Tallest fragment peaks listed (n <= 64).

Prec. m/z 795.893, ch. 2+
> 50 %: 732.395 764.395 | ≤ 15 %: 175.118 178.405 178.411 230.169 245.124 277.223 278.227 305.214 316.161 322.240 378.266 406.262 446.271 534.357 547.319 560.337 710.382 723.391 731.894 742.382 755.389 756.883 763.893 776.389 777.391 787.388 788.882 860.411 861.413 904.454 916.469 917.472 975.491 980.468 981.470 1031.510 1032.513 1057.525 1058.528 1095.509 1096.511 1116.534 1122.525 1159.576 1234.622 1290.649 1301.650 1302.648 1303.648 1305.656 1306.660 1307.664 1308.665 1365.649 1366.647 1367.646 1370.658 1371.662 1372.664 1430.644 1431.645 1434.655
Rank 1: [+304.2071]-TM[+15.9949]ATM[+15.9949]GDTLASR, probability 0.90
Modified residues: a TMTpro tag on the N-terminus, oxidation on M2 and oxidation on M5 | Formula: C57[13C]7H112N16[15N]2O24S2 | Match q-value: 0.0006 | Protein: Protein transport protein Sec16A (SEC16A, O15027) | Location: 1722-1733 | Organism: Homo sapiens | Neutral mass: 1589.771 Da
Peak identities: 175.118 y1, 245.124 y2-NH3, 305.214 cleaved tag, 316.161 y3-NH3, 378.266 a1, 406.262 b1, 446.271 y4, 547.319 y5, 560.337 b3-CH4SO, 763.893 precursor-CH4SO^2+, 787.388 precursor-NH3^2+, 980.468 b7-CH4SO

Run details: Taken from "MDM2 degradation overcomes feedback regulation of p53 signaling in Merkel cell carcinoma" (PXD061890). Taxon: Homo sapiens. Cleavage enzyme: trypsin. Tandem mass spectra were obtained on Orbitrap Fusion Lumos by means of HCD fragmentation.